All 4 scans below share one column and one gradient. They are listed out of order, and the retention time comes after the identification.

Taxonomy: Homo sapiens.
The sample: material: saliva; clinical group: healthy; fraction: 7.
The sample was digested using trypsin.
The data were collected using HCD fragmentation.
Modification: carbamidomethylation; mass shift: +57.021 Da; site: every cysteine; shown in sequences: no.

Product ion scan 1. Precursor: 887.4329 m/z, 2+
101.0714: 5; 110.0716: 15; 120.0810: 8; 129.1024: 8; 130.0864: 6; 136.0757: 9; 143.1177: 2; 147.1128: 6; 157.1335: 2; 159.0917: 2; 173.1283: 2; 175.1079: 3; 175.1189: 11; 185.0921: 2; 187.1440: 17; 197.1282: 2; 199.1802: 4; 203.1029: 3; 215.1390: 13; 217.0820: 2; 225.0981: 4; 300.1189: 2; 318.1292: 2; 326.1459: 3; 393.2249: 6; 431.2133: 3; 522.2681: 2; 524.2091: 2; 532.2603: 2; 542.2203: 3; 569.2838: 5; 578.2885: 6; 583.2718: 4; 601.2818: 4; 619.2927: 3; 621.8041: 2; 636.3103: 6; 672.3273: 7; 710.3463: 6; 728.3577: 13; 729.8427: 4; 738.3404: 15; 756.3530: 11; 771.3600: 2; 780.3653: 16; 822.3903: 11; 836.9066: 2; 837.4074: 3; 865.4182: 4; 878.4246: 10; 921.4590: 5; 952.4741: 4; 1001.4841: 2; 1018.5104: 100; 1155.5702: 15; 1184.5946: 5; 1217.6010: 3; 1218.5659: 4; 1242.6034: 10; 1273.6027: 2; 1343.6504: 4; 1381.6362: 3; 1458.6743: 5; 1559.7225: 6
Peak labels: y1 at 175.1189 | y3 at 393.2249 | y4 at 522.2681 | y5 at 636.3103 | y6 at 822.3903 | y7 at 921.4590 | y8 at 1018.5104 | y9 at 1155.5702 | y9++ at 578.2885 | y10 at 1242.6034 | y10++ at 621.8041 | y11 at 1343.6504 | y11++ at 672.3273 | y12 at 1458.6743 | y12++ at 729.8427 | y13 at 1559.7225 | y13++ at 780.3653 | y14++ at 836.9066 | b2 at 215.1390 | b4 at 431.2133 | b5 at 532.2603 | b6 at 619.2927 | b7 at 756.3530 | b9 at 952.4741 | b12 at 1381.6362 | y8-NH3 at 1001.4841 | y9-H2O++ at 569.2838 | y13-H2O++ at 771.3600 | b2-H2O at 197.1282 | b6-H2O at 601.2818 | b7-H2O at 738.3404 | a2 at 187.1440 | a7 at 728.3577 | p-H2O++ at 878.4246 | internal TD at 217.0820 | internal SH at 225.0981 | internal TDT-H2O at 300.1189 | internal TDT at 318.1292 | internal TSH at 326.1459 | Imm-H at 110.0716 | Imm-F at 120.0810 | Imm-W at 159.0917 | y14++ M+1 at 837.4074
Peptide: TLTDTSHPVWNEAFR
Match confidence: 0.99
tR = 79.4 min

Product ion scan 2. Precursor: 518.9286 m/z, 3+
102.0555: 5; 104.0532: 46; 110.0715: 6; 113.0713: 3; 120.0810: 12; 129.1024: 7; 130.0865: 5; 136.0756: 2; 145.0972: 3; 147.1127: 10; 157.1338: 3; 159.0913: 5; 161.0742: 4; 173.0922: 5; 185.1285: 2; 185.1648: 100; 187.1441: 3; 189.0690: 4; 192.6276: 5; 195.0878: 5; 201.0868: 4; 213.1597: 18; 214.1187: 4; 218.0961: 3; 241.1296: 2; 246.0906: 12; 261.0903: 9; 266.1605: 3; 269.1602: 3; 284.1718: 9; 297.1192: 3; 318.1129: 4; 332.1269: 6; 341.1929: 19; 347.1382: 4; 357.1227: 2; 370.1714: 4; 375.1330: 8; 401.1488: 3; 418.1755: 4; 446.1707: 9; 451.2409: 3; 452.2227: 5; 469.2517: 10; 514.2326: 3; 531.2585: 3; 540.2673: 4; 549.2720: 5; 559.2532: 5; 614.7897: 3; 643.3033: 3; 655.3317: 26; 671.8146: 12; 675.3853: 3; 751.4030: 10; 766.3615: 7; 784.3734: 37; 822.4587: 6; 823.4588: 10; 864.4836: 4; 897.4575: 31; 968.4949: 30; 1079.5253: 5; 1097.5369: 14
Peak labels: y1 at 147.1127 | y2 at 284.1718 | y3 at 341.1929 | y4 at 469.2517 | y5 at 655.3317 | y6 at 784.3734 | y7 at 897.4575 | y8 at 968.4949 | y9 at 1097.5369 | y9++ at 549.2720 | y10++ at 614.7897 | y11++ at 643.3033 | y12++ at 671.8146 | b2 at 213.1597 | y1-H2O at 129.1024 | y1-NH3 at 130.0865 | y2-H2O at 266.1605 | y4-H2O at 451.2409 | y4-NH3 at 452.2227 | y6-H2O at 766.3615 | y9-H2O at 1079.5253 | y9-H2O++ at 540.2673 | a2 at 185.1648 | internal AL-CO at 157.1338 | internal GM-CO at 161.0742 | internal EA-CO at 173.0922 | internal AL at 185.1285 | internal GM at 189.0690 | internal GH at 195.0878 | internal EA at 201.0868 | internal VGG at 214.1187 | internal GGM at 246.0906 | internal ME at 261.0903 | internal GME at 318.1129 | internal MEA at 332.1269 | internal GGME at 375.1330 | Imm-E at 102.0555 | Imm-M at 104.0532 | Imm-H at 110.0715 | Imm-W at 159.0913
Peptide: LVGGMEALEWQGHK
Match confidence: 0.99
tR = 78.5 min

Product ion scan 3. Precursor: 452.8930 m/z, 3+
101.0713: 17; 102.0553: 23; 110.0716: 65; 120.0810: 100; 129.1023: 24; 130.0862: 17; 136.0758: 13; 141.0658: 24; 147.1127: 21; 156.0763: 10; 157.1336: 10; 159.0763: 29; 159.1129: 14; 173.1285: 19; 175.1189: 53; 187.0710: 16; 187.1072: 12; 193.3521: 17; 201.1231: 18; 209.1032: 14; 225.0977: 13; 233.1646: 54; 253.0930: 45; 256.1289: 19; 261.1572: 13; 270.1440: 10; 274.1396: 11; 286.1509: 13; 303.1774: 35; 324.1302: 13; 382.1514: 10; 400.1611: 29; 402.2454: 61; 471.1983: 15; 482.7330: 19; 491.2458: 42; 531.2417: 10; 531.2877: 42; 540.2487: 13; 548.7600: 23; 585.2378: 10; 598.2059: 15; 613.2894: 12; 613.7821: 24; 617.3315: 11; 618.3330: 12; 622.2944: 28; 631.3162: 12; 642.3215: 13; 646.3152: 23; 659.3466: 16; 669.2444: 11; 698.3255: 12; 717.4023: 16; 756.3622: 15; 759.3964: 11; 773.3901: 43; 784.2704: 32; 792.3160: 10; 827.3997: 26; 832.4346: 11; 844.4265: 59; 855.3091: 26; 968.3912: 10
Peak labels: y1 at 175.1189 | y2 at 303.1774 | y3 at 402.2454 | y4 at 531.2877 | y5 at 659.3466 | y6 at 773.3901 | y7 at 844.4265 | y8++ at 491.2458 | y9++ at 548.7600 | y10++ at 622.2944 | b2 at 261.1572 | b6 at 698.3255 | y2-NH3 at 286.1509 | y5-NH3 at 642.3215 | y6-NH3 at 756.3622 | y7-NH3 at 827.3997 | y8-NH3++ at 482.7330 | y9-NH3++ at 540.2487 | y10-H2O++ at 613.2894 | y10-NH3++ at 613.7821 | a2 at 233.1646 | internal HA at 209.1032 | internal N(deam)H-CO at 225.0977 | internal N(deam)H at 253.0930 | internal N(deam)HA at 324.1302 | internal FN(deam)H at 400.1611 | internal FN(deam)HA at 471.1983 | Imm-Q at 101.0713 | Imm-E at 102.0553 | Imm-H at 110.0716 | Imm-F at 120.0810
Peptide: LFN(deam)HANQEVQR
Match confidence: 0.99
tR = 35.5 min

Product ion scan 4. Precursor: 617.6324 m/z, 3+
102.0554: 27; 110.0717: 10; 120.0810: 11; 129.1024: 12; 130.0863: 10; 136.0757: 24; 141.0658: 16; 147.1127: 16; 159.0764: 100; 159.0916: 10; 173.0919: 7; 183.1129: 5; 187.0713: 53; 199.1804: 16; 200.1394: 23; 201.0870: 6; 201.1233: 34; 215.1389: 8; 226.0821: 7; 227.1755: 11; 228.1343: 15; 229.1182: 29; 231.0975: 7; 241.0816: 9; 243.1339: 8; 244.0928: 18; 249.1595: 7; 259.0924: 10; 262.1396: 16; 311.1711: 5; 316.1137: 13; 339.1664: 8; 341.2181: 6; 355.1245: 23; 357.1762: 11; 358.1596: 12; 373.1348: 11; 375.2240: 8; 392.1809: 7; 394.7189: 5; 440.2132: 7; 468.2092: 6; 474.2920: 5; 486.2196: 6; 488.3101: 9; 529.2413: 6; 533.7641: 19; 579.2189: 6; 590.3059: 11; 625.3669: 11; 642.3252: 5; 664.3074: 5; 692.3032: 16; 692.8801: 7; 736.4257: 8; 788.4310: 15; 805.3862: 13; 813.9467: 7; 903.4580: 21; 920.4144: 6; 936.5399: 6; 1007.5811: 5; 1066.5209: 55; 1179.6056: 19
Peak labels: y1 at 147.1127 | y2 at 262.1396 | y3 at 375.2240 | y4 at 488.3101 | y5 at 625.3669 | y6 at 788.4310 | y6++ at 394.7189 | y7 at 903.4580 | y8 at 1066.5209 | y8++ at 533.7641 | y9 at 1179.6056 | y9++ at 590.3059 | b2 at 187.0713 | b3 at 316.1137 | y1-H2O at 129.1024 | y1-NH3 at 130.0863 | a2 at 159.0764 | internal AE-CO at 173.0919 | internal LI-CO at 199.1804 | internal NL-CO at 200.1394 | internal AE at 201.0870 | internal ID-CO at 201.1233 | internal EN-H2O at 226.0821 | internal LI at 227.1755 | internal NL at 228.1343 | internal ID at 229.1182 | internal EE-CO at 231.0975 | internal EE-H2O at 241.0816 | internal EN at 244.0928 | internal EE at 259.0924 | internal ENL-H2O at 339.1664 | internal NLI at 341.2181 | internal EEN-H2O at 355.1245 | internal ENL at 357.1762 | internal EEN at 373.1348 | internal IYD at 392.1809 | internal EENL at 486.2196 | internal DYHL at 529.2413 | internal YDYH at 579.2189 | Imm-E at 102.0554 | Imm-H at 110.0717 | Imm-Y at 136.0757
Peptide: N(deam)AEENLIYDYHLIDK
Match confidence: 0.99
tR = 89.8 min